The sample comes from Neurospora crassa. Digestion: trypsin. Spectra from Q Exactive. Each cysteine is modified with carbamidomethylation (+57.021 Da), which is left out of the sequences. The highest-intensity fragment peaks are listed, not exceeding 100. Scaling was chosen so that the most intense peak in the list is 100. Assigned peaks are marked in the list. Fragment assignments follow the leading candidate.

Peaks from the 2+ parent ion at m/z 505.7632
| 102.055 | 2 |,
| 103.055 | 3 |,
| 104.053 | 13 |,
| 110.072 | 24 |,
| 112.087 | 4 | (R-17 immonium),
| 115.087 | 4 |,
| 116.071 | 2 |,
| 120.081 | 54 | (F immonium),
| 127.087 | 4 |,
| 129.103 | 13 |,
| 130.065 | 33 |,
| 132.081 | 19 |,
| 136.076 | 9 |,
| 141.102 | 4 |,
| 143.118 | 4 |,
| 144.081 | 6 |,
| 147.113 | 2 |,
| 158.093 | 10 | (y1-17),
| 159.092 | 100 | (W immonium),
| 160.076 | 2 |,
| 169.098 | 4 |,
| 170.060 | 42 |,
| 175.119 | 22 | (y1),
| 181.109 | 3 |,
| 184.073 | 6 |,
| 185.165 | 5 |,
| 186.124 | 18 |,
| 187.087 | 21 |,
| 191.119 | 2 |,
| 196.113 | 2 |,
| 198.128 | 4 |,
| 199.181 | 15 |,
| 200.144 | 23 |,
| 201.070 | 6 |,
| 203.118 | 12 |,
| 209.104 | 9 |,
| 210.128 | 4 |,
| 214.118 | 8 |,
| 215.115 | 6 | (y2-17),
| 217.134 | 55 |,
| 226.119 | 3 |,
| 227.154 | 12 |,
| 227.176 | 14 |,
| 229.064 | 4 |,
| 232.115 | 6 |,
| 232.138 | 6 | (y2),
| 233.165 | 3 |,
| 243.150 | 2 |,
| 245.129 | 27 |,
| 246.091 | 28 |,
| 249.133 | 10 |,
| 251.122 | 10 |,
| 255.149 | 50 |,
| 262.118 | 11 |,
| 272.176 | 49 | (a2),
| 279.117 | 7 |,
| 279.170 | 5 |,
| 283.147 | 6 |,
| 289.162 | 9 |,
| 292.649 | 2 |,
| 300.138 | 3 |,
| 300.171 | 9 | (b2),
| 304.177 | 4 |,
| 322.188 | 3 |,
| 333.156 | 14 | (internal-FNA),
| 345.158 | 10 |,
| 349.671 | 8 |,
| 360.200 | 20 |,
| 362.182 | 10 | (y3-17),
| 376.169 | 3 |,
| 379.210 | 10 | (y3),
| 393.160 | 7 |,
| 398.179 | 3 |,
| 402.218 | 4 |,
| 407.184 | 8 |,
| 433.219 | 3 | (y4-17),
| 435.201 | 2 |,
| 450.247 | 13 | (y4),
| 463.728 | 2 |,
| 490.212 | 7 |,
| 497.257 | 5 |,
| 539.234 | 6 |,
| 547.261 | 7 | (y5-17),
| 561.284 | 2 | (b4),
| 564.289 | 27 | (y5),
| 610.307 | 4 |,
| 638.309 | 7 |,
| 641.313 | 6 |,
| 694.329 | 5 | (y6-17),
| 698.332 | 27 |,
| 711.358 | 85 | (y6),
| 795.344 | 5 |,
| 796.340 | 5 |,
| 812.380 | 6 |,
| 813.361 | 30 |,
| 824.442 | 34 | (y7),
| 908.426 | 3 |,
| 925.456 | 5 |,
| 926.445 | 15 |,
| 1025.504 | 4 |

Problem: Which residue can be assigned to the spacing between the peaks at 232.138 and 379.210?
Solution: The difference is 147.072, which corresponds to phenylalanine (F), residue mass 147.068.

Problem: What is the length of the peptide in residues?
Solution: Length: 8 residues.

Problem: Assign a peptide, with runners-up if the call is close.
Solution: WLFNAFGR, 0.99

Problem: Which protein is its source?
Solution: Chitin synthase 1 (chs-1, P29070), residues 357 to 364.